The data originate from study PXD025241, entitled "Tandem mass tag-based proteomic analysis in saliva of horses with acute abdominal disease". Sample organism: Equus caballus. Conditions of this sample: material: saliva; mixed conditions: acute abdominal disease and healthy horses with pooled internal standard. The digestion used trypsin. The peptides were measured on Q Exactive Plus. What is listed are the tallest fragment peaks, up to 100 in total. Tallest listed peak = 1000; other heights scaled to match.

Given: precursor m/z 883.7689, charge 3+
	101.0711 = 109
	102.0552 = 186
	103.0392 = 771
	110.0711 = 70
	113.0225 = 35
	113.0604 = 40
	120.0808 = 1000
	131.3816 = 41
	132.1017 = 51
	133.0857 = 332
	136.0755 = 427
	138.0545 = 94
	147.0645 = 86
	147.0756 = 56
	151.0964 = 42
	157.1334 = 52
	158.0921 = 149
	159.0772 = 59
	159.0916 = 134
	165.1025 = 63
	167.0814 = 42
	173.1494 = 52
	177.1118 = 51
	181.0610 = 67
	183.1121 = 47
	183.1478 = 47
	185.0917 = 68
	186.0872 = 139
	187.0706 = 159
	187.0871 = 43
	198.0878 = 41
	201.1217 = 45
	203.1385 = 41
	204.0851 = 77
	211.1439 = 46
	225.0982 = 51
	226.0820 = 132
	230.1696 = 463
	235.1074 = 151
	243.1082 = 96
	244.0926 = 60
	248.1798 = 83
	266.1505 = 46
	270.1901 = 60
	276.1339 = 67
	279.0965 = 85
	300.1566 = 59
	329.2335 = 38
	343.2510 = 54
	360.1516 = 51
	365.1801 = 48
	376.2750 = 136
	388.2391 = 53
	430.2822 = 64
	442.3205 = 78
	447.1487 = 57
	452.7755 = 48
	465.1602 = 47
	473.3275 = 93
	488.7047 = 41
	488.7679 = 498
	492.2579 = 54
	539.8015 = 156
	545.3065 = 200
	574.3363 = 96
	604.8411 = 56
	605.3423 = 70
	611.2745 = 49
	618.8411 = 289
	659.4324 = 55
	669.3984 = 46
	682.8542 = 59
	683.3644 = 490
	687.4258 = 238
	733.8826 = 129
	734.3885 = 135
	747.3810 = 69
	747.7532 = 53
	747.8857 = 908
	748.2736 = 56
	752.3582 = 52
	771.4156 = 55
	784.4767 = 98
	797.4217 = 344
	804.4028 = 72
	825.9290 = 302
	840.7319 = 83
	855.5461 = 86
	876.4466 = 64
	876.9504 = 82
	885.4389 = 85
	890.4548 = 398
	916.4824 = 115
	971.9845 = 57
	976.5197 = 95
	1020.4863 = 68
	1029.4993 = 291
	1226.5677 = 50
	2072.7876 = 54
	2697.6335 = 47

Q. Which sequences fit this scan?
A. (tmt)-K(tmt)NC(cam)DLFEEVGEYDFQNAL
Confidence in the match: 0.99

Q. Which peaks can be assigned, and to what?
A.
  101.07 immonium Q
  102.06 immonium E
  120.08 immonium F
  132.10 y1
  136.08 immonium Y
  158.09 int. NA-CO
  159.08 int. GE-CO
  186.09 int. NA
  187.07 int. GE
  203.14 y2
  230.17 intact tag
  243.11 int. QN
  276.13 int. FQ
  279.10 int. YD
  300.16 y3-NH3
  465.16 int. GEYD
  488.77 b4²⁺
  545.31 b5²⁺
  618.84 b6²⁺
  683.36 b7²⁺
  747.89 b8²⁺
  797.42 b9²⁺
  825.93 b10²⁺
  890.45 b11²⁺
  971.98 b12²⁺
  976.52 b4
  1020.49 b13-H2O²⁺
  1029.50 b13²⁺

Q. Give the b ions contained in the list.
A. b4, b5, b6, b7, b8, b9, b10, b11, b12 and b13.